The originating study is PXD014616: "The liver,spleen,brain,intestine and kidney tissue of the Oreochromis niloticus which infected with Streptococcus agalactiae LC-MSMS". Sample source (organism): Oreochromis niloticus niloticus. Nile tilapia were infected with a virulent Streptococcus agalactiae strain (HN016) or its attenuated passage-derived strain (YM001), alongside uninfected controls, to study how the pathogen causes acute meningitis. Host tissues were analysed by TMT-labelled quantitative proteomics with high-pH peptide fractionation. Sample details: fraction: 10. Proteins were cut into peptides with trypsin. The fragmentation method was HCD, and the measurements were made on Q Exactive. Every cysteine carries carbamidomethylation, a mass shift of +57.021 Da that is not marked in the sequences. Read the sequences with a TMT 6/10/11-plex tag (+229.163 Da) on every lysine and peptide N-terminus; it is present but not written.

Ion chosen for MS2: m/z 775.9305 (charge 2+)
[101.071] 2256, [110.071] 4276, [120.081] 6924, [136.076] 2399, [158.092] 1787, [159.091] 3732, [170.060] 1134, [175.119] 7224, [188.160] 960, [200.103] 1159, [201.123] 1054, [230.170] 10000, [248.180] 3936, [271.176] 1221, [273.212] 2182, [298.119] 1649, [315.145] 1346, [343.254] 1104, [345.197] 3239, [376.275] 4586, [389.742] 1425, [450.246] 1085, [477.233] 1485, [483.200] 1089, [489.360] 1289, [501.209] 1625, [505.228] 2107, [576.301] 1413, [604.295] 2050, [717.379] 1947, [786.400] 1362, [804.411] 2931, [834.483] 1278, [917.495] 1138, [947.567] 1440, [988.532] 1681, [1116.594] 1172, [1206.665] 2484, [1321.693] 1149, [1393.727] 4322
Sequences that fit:
#1 DCVLSIAQFLR - 99%
Precursor error: -1.6 ppm | Share of listed intensity explained: 59% | Bonds covered: 9 of 10 | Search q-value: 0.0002 | Stretches of unproven order: F9-L10
Peak annotations:
[101.071] 2256 immonium Q, [110.071] 4276 ?, [120.081] 6924 immonium F, [136.076] 2399 ?, [158.092] 1787 y1-NH3, [159.091] 3732 ?, [170.060] 1134 ?, [175.119] 7224 y1, [188.160] 960 ?, [200.103] 1159 internal AQ, [201.123] 1054 internal LS, [230.170] 10000 whole tag, [248.180] 3936 ?, [271.176] 1221 y2-NH3, [273.212] 2182 ?, [298.119] 1649 ?, [315.145] 1346 ?, [343.254] 1104 ?, [345.197] 3239 b1, [376.275] 4586 ?, [389.742] 1425 ?, [450.246] 1085 ?, [477.233] 1485 a2, [483.200] 1089 ?, [489.360] 1289 ?, [501.209] 1625 ?, [505.228] 2107 b2, [576.301] 1413 a3, [604.295] 2050 b3, [717.379] 1947 b4, [786.400] 1362 b5-H2O, [804.411] 2931 b5, [834.483] 1278 y7, [917.495] 1138 b6, [947.567] 1440 y8, [988.532] 1681 b7, [1116.594] 1172 b8, [1206.665] 2484 y10, [1321.693] 1149 ?, [1393.727] 4322 ?